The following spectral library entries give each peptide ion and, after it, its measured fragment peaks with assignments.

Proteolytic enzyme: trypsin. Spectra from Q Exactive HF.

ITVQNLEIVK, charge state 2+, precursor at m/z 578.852
86.097=100.0 [imm. L/I]
854.423=36.4
741.372=35.9
110.071=31.7
173.128=31.6
201.123=31.1
740.369=28.3
191.084=27.3
120.081=23.7
185.092=23.0
130.086=22.1 [y1-NH3]
136.075=20.9
753.378=20.3
219.079=19.3
187.144=18.5 [a2]
129.102=18.1 [y1-H2O]
203.102=17.2
843.493=17.0 [y7]
953.492=16.8
715.432=15.6 [y6]
147.113=15.1 [y1]
127.087=14.8
956.577=14.1
175.107=13.6
878.432=13.3
853.421=12.6
826.466=12.2 [y7-NH3]
175.119=10.5
254.149=10.4
128.107=10.4
284.160=10.3
752.374=10.1
183.113=9.8
84.081=9.4 [imm. K-NH3]
318.147=9.2
84.045=8.4 [imm. E-H2O]
157.097=8.2
246.181=7.8 [y2]
676.344=7.7
101.071=7.1 [imm. Q]
242.149=7.1
708.346=6.6
296.196=6.6 [b3-H2O]
193.080=6.5
228.134=6.3
226.156=6.3
675.342=6.0
949.469=6.0
155.081=6.0
877.425=6.0
583.274=6.0
352.133=5.5
601.389=5.4 [y5]
221.074=5.4
215.139=5.3 [b2]
143.117=5.2
582.275=5.0
133.060=5.0
359.265=4.9 [y3]
598.318=4.7
440.217=4.7
480.254=4.6
485.234=4.6 [internal-QNLE]
827.445=4.6
453.227=4.5
952.482=4.5
581.299=4.5
199.180=4.4
798.372=4.4
155.118=4.3
468.214=4.1
209.103=4.1
226.117=4.1
439.720=4.0
357.176=3.9 [internal-NLE]
205.097=3.9
488.305=3.9 [y4]
696.353=3.9
99.055=3.8
666.328=3.8
129.066=3.8
725.871=3.8
439.219=3.8
371.189=3.8
644.319=3.7
707.839=3.7
1057.610=3.7
233.129=3.7
229.118=3.7
322.186=3.7
249.159=3.6
171.112=3.6
211.309=3.5
177.102=3.5
207.112=3.5
470.265=3.5
680.333=3.4
517.271=3.3
197.127=3.3 [b2-H2O]
467.222=3.3
Probability: 0.99